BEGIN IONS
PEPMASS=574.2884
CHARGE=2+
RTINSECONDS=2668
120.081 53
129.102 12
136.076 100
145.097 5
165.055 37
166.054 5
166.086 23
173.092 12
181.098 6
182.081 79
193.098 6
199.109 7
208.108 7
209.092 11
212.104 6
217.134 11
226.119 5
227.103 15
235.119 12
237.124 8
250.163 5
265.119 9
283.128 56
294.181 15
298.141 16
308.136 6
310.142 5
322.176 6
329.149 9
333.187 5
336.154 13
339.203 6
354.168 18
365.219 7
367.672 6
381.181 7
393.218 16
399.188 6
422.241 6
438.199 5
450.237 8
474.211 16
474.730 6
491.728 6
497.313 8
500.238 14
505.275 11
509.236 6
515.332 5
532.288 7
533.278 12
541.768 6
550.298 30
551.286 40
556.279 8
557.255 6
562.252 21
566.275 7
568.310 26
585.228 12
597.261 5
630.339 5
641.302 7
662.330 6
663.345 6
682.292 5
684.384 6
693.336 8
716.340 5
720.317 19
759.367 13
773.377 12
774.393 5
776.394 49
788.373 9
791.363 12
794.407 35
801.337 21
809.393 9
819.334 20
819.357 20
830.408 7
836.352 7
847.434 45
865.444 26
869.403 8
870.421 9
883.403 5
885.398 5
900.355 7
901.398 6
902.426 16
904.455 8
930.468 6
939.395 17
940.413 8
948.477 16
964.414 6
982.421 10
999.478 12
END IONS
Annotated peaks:
136.08	Y immonium
182.08	y1
283.13	y2
776.39	b8-H2O
847.43	b9-H2O
551.29	b6-NH3
794.41	b8
550.30	b6-H2O
865.44	b9
568.31	b6
562.25	y5-H2O
720.32	y7-H2O
354.17	y3
948.48	b10-H2O
393.22	b4-NH3
298.14	PEA internal
227.10	PE internal
336.15	y3-H2O
791.36	y8-H2O
173.09	AT internal
209.09	b2-NH3
265.12	y2-H2O
450.24	b5-NH3
208.11	b2-H2O
199.11	TP internal
339.20	b3
181.10	TP-H2O internal
399.19	TPEA internal
322.18	b3-NH3
145.10	AT-CO internal
226.12	b2
Ranked matches:
- QPLAGTPEATY, probability 99%
Modifications: none; Calculated monoisotopic mass: 1146.5557 Da; Explained intensity: 52%; Bond coverage: 6 of 10; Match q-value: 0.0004; Protein: Two pore channel protein 2 (TPCN2, Q8NHX9); Location: 708-718; Protein's organism: Homo sapiens; Residues whose order the peaks leave open: Q1-P2, A4-T6, P7-E8

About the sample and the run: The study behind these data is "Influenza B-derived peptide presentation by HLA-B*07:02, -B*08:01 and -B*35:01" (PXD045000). The sample was obtained from Homo sapiens. Conditions of this sample: strain: C1R.B*35:01; material: B-lymphoblastoid cells; genotype: transfected with HLA-B*35:01; treatment: uninfected; extract: HLA class I peptides immunopurified with W6/32 antibody; fraction: pool 2. Protease digestion: not performed. For these measurements the instrument was Q Exactive.